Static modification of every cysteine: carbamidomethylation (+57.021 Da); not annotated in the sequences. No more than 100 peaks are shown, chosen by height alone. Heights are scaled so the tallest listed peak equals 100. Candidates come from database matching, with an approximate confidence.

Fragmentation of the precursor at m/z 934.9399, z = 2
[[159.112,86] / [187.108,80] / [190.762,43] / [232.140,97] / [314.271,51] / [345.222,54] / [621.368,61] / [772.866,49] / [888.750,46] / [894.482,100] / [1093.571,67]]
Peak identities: 232.140: y2+ +GR; 345.222: y3+ +L; 621.368: y5+ +YL; 894.482: y7+ +SW; 1093.571: y9+ +AQ; 187.108: b2+ +SV; 159.112: a2+
Top candidate: SVSADNSDAQSWYLLGR
Conf.: 0.90
PTMs: none
Formula: C80H121N23O29
Calculated mass: 1867.8701 Da
Cleavages seen: 6 of 16
From protein: Uncharacterized protein (ASPBRDRAFT_51995, A0A1L9UXH1)
Taxon: Aspergillus brasiliensis

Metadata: Source organism: Aspergillus brasiliensis CBS 101740. Recorded for this sample: strain: CBS 101740; material: conidia; treatment: untreated control; dose: 0 J/cm2. The peptides result from digestion with trypsin. The data come from Q Exactive HF.